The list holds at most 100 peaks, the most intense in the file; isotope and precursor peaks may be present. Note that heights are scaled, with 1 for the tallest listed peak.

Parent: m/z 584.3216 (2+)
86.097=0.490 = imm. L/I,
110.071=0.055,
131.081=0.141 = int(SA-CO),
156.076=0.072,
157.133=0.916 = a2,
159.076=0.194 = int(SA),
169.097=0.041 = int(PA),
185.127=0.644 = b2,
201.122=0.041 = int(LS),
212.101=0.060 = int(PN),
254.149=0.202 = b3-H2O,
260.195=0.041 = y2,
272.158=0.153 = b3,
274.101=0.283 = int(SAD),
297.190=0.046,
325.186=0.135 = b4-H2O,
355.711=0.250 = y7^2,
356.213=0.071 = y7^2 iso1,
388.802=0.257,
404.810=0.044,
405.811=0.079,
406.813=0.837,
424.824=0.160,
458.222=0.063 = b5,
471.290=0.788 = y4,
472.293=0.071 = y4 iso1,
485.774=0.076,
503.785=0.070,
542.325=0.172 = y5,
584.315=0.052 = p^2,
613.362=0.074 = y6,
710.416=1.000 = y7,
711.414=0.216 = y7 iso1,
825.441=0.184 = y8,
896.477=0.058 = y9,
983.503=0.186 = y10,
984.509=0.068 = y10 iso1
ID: ALSADPAAPNLK (confidence 99%)
Formula: C51H86N14O17; Explained intensity: 80%; Bond coverage: 8 of 11; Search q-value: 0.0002; Measured neutral mass: 1166.629 Da

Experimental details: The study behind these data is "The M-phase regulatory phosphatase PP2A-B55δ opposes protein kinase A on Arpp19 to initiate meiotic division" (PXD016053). Sample species: Xenopus laevis. Digestion enzyme: trypsin. Run on Q Exactive Plus.